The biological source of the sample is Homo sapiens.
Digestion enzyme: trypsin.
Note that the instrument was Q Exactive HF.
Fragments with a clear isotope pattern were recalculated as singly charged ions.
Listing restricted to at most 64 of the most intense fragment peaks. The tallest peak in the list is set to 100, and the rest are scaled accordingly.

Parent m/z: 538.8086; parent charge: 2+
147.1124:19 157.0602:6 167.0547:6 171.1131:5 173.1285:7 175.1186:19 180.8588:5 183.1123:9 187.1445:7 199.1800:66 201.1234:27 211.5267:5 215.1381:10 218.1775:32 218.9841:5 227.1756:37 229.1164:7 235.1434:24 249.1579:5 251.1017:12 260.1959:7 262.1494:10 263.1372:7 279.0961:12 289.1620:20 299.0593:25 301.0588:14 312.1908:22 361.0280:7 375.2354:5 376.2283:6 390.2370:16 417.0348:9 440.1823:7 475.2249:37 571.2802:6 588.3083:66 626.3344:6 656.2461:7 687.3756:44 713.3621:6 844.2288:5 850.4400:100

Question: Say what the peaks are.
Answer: 850.4400 (y7) | 199.1800 (a2) | 588.3083 (y5) | 687.3756 (y6) | 475.2249 (y4) | 227.1756 (b2) | 235.1434 (internal-YV-CO) | 289.1620 (y2) | 175.1186 (y1) | 390.2370 (b3) | 263.1372 (internal-YV) | 571.2802 (y5-NH3) | 171.1131 (internal-IG)

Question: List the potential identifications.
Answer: LIYVIGENR - 99%